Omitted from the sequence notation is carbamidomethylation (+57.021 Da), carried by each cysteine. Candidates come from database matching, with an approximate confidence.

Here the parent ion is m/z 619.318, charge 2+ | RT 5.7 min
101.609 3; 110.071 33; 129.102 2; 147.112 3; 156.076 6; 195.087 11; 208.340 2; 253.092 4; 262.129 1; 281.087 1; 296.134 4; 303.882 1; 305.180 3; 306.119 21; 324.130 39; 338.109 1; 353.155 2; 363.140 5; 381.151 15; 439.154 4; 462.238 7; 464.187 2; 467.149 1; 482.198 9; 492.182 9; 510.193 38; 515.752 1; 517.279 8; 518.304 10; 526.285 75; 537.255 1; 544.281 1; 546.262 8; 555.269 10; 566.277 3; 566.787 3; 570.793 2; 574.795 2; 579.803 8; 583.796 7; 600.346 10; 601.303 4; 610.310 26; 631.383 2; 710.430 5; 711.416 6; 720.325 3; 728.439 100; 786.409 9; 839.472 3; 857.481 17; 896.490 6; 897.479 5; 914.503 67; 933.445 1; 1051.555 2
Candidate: ADHGEPIGRGTK (confidence 0.99)
Molecular formula: C51H84N18O18
Calculated mass: 1236.6211 Da
Explained intensity: 88%
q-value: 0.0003
Neutral mass: 1236.621 Da
Order not fixed by the main ion series: G8-R9, G10-T11
Peak labels: y7 at 728.439 | y10(2+) at 526.285 | y9 at 914.503 | b3 at 324.130 | b5 at 510.193 | imm(H) at 110.071 | precursor-18(2+) at 610.310 | b3-18 at 306.119 | y8 at 857.481 | b4 at 381.151 | HG internal at 195.087 | y5 at 518.304 | a5 at 482.198 | b5-18 at 492.182 | y10-18(2+) at 517.279 | b11(2+) at 546.262 | y11(2+) at 583.796 | y7-17 at 711.416 | y9-18 at 896.490 | y7-18 at 710.430 | b4-18 at 363.140 | y9-17 at 897.479 | a3 at 296.134 | DH internal at 253.092 | DHGE internal at 439.154 | b7 at 720.325 | y8-18 at 839.472 | y3 at 305.180 | y1 at 147.112 | y6 at 631.383 | y1-18 at 129.102 | y10 at 1051.555 | a4 at 353.155 | y11-18(2+) at 574.795 | b11-18(2+) at 537.255 | b9 at 933.445

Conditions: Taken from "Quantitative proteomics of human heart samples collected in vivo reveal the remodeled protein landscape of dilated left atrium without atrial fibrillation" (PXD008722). Sample source (organism): Homo sapiens. Experimental condition: material: right atrium biopsy; clinical group: mitral valve regurgitation; fraction: 8. Protease used: trypsin. Spectra from Q Exactive, fragmentation method HCD.